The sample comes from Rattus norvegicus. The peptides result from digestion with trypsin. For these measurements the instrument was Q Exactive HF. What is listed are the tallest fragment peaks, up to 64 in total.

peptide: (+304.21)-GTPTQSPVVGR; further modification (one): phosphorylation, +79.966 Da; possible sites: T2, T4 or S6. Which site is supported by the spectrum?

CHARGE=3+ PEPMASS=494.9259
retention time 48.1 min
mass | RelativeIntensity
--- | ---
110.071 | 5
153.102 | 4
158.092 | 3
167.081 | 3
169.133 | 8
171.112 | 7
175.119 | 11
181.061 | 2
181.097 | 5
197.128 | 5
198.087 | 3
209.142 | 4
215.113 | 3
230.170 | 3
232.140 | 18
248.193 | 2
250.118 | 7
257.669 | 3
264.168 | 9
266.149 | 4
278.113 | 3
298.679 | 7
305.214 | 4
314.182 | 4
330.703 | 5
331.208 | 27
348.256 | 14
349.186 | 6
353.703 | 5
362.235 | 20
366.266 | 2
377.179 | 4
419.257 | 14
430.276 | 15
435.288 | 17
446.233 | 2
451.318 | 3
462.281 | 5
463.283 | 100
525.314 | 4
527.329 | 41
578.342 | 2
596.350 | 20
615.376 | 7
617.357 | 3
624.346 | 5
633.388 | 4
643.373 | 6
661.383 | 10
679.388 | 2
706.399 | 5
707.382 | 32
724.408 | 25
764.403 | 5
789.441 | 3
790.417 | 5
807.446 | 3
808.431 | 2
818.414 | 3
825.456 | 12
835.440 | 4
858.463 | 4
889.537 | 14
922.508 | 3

Assigned site S6: (+304.21)-GTPTQS(+79.97)PVVGR. Localization to S6 is in line with b4 at 661.383 and b5 at 789.441; localization to T4 is not. S6 accounts for b2 at 463.283, b4 at 661.383 and b5 at 789.441, which T2 cannot do.

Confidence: 99%
Ion assignments: {"463.283": "b2", "527.329": "y5", "331.208": "y3", "724.408": "y7-H3PO4", "362.235": "b1", "596.350": "y6-H3PO4", "232.140": "y2", "435.288": "a2", "430.276": "y4", "825.456": "y8-H3PO4", "175.119": "y1", "661.383": "b4", "264.168": "y5^2+", "169.133": "int. PV-CO", "298.679": "y6-H3PO4^2+", "643.373": "b4-H2O", "197.128": "int. PV", "633.388": "a4", "858.463": "b6-H3PO4", "305.214": "tag ion", "314.182": "y3-NH3", "215.113": "y2-NH3", "158.092": "y1-NH3", "922.508": "y9-H3PO4", "789.441": "b5"}